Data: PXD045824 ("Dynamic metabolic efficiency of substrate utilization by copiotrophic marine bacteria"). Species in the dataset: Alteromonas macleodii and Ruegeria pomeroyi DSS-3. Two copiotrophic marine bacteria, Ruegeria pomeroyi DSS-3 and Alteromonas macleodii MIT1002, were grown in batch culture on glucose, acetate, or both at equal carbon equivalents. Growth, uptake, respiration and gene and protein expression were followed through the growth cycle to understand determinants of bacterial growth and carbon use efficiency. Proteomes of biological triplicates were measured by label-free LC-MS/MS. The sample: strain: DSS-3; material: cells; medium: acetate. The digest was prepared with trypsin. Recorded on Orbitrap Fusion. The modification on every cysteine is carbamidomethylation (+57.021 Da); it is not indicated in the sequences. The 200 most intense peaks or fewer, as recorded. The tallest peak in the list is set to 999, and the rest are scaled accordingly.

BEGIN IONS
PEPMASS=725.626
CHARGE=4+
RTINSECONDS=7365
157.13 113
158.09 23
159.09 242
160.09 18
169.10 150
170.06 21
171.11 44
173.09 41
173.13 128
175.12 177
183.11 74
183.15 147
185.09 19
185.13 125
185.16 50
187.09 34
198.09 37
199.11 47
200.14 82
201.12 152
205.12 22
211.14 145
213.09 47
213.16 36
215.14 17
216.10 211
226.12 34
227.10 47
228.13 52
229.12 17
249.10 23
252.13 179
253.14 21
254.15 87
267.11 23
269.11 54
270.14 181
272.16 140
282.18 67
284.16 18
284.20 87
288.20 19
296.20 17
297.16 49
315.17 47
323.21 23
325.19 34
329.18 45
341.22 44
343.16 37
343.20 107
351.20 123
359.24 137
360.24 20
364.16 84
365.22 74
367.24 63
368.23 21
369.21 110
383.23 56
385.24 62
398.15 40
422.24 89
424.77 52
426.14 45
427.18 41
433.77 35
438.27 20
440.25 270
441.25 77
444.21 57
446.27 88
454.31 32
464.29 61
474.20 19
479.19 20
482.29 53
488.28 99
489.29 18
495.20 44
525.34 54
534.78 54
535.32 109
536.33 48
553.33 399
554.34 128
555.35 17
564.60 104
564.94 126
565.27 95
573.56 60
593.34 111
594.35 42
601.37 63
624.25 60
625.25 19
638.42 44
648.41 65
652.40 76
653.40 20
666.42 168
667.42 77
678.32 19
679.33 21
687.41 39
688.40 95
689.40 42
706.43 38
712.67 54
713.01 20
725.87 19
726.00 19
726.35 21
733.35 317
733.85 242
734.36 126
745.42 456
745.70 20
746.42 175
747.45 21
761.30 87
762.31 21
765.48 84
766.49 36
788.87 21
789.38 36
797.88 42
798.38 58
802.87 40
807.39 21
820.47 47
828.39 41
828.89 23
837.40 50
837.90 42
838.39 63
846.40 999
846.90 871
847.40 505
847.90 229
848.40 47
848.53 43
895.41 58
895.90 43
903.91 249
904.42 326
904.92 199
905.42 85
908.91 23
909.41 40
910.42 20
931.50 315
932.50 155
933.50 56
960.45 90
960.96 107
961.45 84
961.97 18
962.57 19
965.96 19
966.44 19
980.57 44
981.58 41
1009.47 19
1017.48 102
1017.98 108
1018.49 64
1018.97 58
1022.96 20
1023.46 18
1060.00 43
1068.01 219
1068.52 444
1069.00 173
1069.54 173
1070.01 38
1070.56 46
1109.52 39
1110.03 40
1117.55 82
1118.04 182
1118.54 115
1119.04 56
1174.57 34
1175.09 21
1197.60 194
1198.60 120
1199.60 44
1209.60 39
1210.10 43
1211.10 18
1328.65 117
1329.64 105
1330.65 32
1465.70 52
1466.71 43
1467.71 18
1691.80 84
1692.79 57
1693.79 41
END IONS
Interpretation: LPATVAIVTNIDPEHMEHWGSIEALR, probability 0.99
Mods: none
Monoisotopic mass: 2898.4698 Da
Share of listed intensity explained: 79%
Backbone bonds with an ion: 24 of 25
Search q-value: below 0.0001
From protein: UDP-N-acetylmuramate--L-alanine ligase (murC, Q5LU62)
Precursor neutral mass: 2898.475 Da
Order not shown by the fragments: L1-P2
Fragment matches:
internal-AI-CO: 157.13
y1-NH3: 158.09
Imm-W: 159.09
Imm-W M+1: 160.09
internal-PA: 169.10
internal-VA: 171.11
internal-AT: 173.09
internal-TV-CO: 173.13
y1: 175.12
internal-TV-H2O: 183.11
a2: 183.15
internal-DP-CO: 185.09
internal-AI: 185.13
internal-IV-CO: 185.16
internal-TN-H2O: 198.09
internal-PE-CO: 199.11
internal-NI-CO: 200.14
internal-TV: 201.12
b2: 211.14
internal-DP: 213.09
internal-IV: 213.16
internal-TN: 216.10
internal-PE: 227.10
internal-NI: 228.13
internal-ID: 229.12
internal-EH-H2O: 249.10
internal-PAT-H2O: 252.13
internal-PAT-H2O M+1: 253.14
internal-ATV-H2O: 254.15
internal-EH: 267.11
internal-HM: 269.11
internal-PAT: 270.14
internal-ATV: 272.16
b3: 282.18
internal-VAI: 284.20
y2: 288.20
internal-VTN-H2O: 297.16
internal-VTN: 315.17
internal-TNI: 329.18
internal-NID: 343.16
internal-ATVA: 343.20
y3: 359.24
y3 M+1: 360.24
internal-PEH: 364.16
b4-H2O: 365.22
internal-PATV: 369.21
b4: 383.23
internal-TVAI: 385.24
internal-EHM: 398.15
internal-PATVA: 440.25
internal-PATVA M+1: 441.25
internal-TNID: 444.21
b5-H2O: 464.29
internal-DPEH: 479.19
b5: 482.29
y4: 488.28
y4 M+1: 489.29
internal-PEHM: 495.20
a6: 525.34
y9²⁺: 534.78
b6-H2O: 535.32
b6-H2O M+1: 536.33
b6: 553.33
b6 M+1: 554.34
b6 M+2: 555.35
y14³⁺: 564.60
y14³⁺ M+1: 564.94
y14³⁺ M+2: 565.27
y5: 601.37
internal-PEHME: 624.25
internal-PEHME M+1: 625.25
a7: 638.42
b7-H2O: 648.41
b7: 666.42
b7 M+1: 667.42
y6: 688.40
y6 M+1: 689.40
y12²⁺: 733.35
y12²⁺ M+1: 733.85
y12²⁺ M+2: 734.36
y7: 745.42
y7 M+1: 746.42
b8: 765.48
y13-H2O²⁺: 788.87
y13-H2O²⁺ M+1: 789.38
y13²⁺: 797.88
y13²⁺ M+1: 798.38
y14-H2O²⁺: 837.40
y14-H2O²⁺ M+1: 837.90
y14-H2O²⁺ M+2: 838.39
y14²⁺: 846.40
y14²⁺ M+1: 846.90
y14²⁺ M+2: 847.40
y14²⁺ M+3: 847.90
b9-H2O: 848.53
y15-NH3²⁺: 895.41
y15²⁺: 903.91
y15²⁺ M+1: 904.42
y15²⁺ M+2: 904.92
y15²⁺ M+3: 905.42
y8: 931.50
y8 M+1: 932.50
y8 M+2: 933.50
y16²⁺: 960.45
y16²⁺ M+1: 960.96
b10-H2O: 962.57
b10: 980.57
b10 M+1: 981.58
y17²⁺: 1017.48
y17²⁺ M+1: 1017.98
y17²⁺ M+2: 1018.49
y18²⁺: 1068.01
y19²⁺: 1117.55
y10: 1197.60
y10 M+1: 1198.60
y10 M+2: 1199.60
y21²⁺: 1209.60
y21²⁺ M+1: 1210.10
y11: 1328.65
y11 M+1: 1329.64
y11 M+2: 1330.65
y12: 1465.70
y12 M+1: 1466.71
y12 M+2: 1467.71
y14: 1691.80